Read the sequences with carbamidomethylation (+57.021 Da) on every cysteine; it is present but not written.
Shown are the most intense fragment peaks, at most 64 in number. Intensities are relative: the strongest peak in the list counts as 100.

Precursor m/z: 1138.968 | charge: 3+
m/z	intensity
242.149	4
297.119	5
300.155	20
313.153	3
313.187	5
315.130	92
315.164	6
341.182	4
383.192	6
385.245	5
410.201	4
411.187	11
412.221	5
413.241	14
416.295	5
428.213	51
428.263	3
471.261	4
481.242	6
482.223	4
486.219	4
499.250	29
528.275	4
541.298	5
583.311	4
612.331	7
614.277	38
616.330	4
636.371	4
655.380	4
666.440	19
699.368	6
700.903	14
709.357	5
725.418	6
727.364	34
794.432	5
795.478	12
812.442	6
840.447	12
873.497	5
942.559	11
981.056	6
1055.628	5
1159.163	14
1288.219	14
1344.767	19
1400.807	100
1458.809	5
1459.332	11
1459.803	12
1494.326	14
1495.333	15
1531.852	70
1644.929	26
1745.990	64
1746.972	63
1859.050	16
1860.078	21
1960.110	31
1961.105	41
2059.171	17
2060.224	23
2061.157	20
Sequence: DAQIADILSTAGTVVTITIMPTFIFEHIIKR - near certain, 99%
PTMs: none
Explained intensity: 75%
Bonds covered: 18 of 30
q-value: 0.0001
Source protein: Syntenin-1 (Sdcbp, O08992)
Protein positions: 252-282
Order not fixed by the main ion series: D1-Q3, S9-V14, P21-F23, H27-I28, I29-R31
Peak identities: 1400.807 is y11, 315.130 is b3, 1531.852 is y12, 1745.990 is y14, 428.213 is b4, 1961.105 is y16 isotope, 614.277 is b6, 727.364 is b7, 1960.110 is y16, 499.250 is b5, 1644.929 is y13, 300.155 is internal-IAD, 666.440 is y5, 1344.767 is y24^2, 2059.171 is y17, 1859.050 is y15, 1494.326 is y27^2, 413.241 is internal-IADI, 1288.219 is y23^2, 700.903 is y11^2, 795.478 is y6, 840.447 is b8, 411.187 is b4-NH3, 942.559 is y7, 699.368 is a7, 481.242 is b5-H2O, 709.357 is b7-H2O, 1055.628 is y8, 416.295 is y3, 297.119 is b3-H2O, 1458.809 is y26^2, 873.497 is y14^2, 313.187 is internal-AQI, 410.201 is b4-H2O, 482.223 is b5-NH3, 242.149 is internal-QI

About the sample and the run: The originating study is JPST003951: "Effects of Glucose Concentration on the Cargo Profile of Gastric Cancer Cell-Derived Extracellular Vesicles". Material from Mus musculus was analysed. Sample details: strain: GAN-KP gastric cancer cells; material: extracellular vesicles from conditioned medium. Cleaved with trypsin. The experiment used Q Exactive as its mass spectrometer.